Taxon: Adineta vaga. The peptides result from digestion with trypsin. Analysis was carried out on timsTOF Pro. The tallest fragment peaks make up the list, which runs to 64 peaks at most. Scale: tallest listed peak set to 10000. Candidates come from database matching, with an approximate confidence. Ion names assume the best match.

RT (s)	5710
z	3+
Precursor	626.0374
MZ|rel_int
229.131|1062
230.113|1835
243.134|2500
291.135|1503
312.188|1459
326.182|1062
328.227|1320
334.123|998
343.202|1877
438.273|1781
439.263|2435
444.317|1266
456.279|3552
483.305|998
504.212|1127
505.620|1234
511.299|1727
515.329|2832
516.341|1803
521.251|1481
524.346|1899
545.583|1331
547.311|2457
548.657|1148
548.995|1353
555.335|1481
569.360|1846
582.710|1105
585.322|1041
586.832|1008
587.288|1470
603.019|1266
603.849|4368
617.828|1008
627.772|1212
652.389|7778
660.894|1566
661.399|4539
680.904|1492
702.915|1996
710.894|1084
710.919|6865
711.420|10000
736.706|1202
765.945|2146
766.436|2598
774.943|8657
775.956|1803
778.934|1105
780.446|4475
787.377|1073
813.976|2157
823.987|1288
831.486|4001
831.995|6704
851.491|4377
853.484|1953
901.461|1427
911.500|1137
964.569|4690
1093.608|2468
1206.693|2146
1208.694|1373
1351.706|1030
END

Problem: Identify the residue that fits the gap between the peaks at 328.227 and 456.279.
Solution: Spacing 128.052 -> glutamine (Q), residue mass 128.059.

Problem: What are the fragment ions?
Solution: y12^2+i at 711.420; y13^2 at 774.943; y5 at 652.389; y12^2 at 710.919; y8 at 964.569; y6 at 780.446; y7 at 851.491; y10^2 at 603.849; y14^2 at 831.486; b4 at 456.279; y4 at 515.329; y13-NH3^2 at 766.436; int. IE at 243.134; y9 at 1093.608; y9^2 at 547.311; y13-H2O^2 at 765.945; y10 at 1206.693; int. QT at 230.113; b4-H2O at 438.273; b3 at 328.227

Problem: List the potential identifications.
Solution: TILQTIIEIAQHQVIR
Probability correct: 99%

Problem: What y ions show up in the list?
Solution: y4, y5, y6, y7, y8, y9, y10, y12, y13 and y14.

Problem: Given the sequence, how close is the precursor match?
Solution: By calculation the m/z is 626.0387, which means an error of -2.0 ppm.